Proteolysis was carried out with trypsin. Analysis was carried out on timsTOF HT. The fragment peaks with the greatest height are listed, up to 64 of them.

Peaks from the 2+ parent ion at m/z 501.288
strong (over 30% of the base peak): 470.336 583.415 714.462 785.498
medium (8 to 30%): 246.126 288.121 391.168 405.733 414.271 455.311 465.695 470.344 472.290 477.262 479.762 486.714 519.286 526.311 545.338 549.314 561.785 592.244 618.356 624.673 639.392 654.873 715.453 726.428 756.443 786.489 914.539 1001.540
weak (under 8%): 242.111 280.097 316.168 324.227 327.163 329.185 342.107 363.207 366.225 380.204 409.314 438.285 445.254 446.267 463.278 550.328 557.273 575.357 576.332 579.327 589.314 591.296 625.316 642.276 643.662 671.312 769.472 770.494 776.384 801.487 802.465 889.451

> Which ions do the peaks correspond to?
* 470.336 = y(4)+
* 583.415 = y(5)+
* 714.462 = y(6)+
* 785.498 = y(7)+
* 914.539 = y(8)+
* 288.121 = b(3)+
* 316.168 = internal AML
* 324.227 = internal LPI

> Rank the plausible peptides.
SEAMLPILK
Certainty: 99%

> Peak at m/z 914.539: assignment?
The ion y(8)+ accounts for m/z 914.539: the last 8 residues (EAMLPILK), charge 1+.

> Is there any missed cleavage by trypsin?
None were missed.

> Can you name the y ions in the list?
y4, y5, y6, y7 and y8.

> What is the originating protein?
Glycosyl hydrolase-like 10 domain-containing protein (D1632_12365, A0A3M7L875), residues 426 to 434.